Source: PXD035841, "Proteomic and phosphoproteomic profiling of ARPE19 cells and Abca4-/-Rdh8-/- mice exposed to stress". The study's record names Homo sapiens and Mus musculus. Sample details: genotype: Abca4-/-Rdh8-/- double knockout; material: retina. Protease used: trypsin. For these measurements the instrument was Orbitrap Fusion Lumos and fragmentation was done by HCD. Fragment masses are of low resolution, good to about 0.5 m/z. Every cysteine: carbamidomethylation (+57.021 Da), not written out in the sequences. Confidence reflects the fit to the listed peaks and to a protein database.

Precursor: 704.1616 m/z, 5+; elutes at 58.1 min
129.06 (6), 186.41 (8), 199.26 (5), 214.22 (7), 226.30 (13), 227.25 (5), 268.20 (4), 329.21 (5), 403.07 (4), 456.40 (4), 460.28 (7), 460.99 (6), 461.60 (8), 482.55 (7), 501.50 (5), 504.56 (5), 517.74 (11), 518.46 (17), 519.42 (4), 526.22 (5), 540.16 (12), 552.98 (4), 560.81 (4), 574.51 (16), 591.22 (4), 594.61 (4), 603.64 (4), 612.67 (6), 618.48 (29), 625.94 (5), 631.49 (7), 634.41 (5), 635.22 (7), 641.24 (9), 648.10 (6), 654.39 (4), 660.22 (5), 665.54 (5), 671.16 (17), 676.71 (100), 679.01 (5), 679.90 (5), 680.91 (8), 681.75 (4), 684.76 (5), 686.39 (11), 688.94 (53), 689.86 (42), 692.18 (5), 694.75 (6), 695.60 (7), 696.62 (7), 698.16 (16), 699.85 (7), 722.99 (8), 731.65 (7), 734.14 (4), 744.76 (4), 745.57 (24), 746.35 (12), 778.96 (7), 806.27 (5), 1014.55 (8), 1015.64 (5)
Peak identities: 129.06: y1-H2O | 226.30: b2 | 517.74: b10 2+ | 540.16: y9 2+ | 574.51: b11 2+ | 634.41: y5 | 654.39: b6 | 676.71: y17 3+ | 688.94: b13 2+ | 745.57: b14 2+
Best candidate: KPGYHAPVALLNDIPQSTEQYDPFAEHRPPK selected as M+1, 75%